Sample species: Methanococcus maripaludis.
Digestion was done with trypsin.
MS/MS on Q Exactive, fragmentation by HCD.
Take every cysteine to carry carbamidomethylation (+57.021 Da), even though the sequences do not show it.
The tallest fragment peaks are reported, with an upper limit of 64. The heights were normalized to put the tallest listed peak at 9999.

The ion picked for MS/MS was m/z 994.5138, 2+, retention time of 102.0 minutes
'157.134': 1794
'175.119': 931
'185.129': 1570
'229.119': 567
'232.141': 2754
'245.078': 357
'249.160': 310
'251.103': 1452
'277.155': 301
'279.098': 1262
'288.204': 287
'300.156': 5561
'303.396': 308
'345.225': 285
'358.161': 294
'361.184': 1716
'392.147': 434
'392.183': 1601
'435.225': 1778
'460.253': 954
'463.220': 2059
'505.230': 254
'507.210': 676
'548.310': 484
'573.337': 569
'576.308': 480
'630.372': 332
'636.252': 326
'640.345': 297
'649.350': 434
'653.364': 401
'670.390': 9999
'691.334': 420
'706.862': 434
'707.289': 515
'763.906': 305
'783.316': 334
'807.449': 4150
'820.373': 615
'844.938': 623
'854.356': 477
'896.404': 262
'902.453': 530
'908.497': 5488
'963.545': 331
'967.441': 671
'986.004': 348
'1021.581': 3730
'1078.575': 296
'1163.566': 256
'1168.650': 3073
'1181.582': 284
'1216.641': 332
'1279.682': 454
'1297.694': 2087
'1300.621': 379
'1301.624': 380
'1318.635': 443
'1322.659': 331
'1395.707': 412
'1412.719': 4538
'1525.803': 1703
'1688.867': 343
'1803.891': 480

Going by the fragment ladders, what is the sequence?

The 2+ precursor at m/z 994.5138 corresponds to a neutral mass of 1987.013 Da.

The y series goes from the C-terminus, and its starting value is water plus a proton (19.018):
y1 175.119: +156.101 = R
y2 232.141: +57.022 = G
y3 361.184: +129.043 = E
y4 460.253: +99.069 = V
y5 573.337: +113.084 = L/I
y6 670.390: +97.053 = P
y7 807.449: +137.059 = H
y8 908.497: +101.048 = T
y9 1021.581: +113.084 = L/I
y10 1168.650: +147.069 = F
y11 1297.694: +129.044 = E
y12 1412.719: +115.025 = D
y13 1525.803: +113.084 = L/I
y14 1688.867: +163.064 = Y
y15 1803.891: +115.024 = D
From the last y ion to the intact peptide (MH+): 184.13 = perhaps A + L/I (order unknown)

b series read N-terminus first; origin at a proton (1.007):
b2 185.129: +184.122 = perhaps A + L/I (order unknown)
b3 300.156: +115.027 = D
b4 463.220: +163.064 = Y
b5 576.308: +113.088 = L/I
b6 691.334: +115.026 = D
b7 820.373: +129.039 = E
b8 967.441: +147.068 = F
b10 1181.582: +214.141 = perhaps L/I + T (order unknown)
b11 1318.635: +137.053 = H

Partial sequence: [gap 184.122]DYLDEFLTHPLVEGR. L is written for L/I.

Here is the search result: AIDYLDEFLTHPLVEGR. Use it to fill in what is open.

184.122 = AI (calculated 184.121)
Its calculated mass is 1987.005 Da, and the precursor gives 1987.013.

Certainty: 99%
Annotation: 157.13 [a2] | 175.12 [y1] | 185.13 [b2] | 229.12 [internal ID] | 232.14 [y2] | 245.08 [internal DE] | 249.16 [internal YL-CO] | 251.10 [internal DY-CO] | 277.16 [internal YL] | 279.10 [internal DY] | 300.16 [b3] | 358.16 [internal LDE] | 361.18 [y3] | 392.15 [internal DEF] | 392.18 [internal IDY] | 435.23 [a4] | 460.25 [y4] | 463.22 [b4] | 505.23 [internal LDEF] | 507.21 [internal DYLD] | 548.31 [a5] | 573.34 [y5] | 576.31 [b5] | 640.35 [y11-H2O++] | 649.35 [y11++] | 653.36 [y6-NH3] | 670.39 [y6] | 691.33 [b6] | 706.86 [y12++] | 807.45 [y7] | 820.37 [b7] | 844.94 [y14++] | 902.45 [y15++] | 908.50 [y8] | 967.44 [b8] | 986.00 [precursor-NH3++] | 1021.58 [y9] | 1163.57 [b10-H2O] | 1168.65 [y10] | 1181.58 [b10] | 1279.68 [y11-H2O] | 1297.69 [y11] | 1300.62 [b11-H2O] | 1301.62 [b11-H2O iso1] | 1318.64 [b11] | 1412.72 [y12] | 1525.80 [y13] | 1688.87 [y14] | 1803.89 [y15]